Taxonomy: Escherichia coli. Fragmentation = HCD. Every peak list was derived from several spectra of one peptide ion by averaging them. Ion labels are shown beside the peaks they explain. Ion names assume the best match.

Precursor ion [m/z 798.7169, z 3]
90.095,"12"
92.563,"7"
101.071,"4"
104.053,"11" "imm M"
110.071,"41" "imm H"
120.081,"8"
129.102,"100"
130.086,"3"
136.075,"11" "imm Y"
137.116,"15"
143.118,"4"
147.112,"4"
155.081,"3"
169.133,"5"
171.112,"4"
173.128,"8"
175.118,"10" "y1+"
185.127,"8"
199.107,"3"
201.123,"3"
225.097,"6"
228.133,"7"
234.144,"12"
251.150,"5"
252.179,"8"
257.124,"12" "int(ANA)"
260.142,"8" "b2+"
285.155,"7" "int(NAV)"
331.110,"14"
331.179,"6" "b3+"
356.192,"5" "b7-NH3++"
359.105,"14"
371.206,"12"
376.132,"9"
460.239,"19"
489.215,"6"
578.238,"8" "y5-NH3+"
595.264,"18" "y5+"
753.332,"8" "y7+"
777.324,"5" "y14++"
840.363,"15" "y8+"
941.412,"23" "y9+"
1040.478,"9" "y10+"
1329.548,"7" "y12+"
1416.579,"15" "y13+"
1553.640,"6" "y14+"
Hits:
- MKANAVLLHSC[Carbamidomethyl]EVTSGTPGCYR - confident, 99%
Mods: carbamidomethylation on C11
Chemical formula: C100H164N30O32S3
Calculated mass: 2393.1290 Da
Bonds covered: 11 of 21
From protein: Outer membrane lipoprotein RcsF (rcsF, P69411)
Order not shown by the fragments: M1-K2, N4-L8, C11-E12, G16-T17, P18-Y21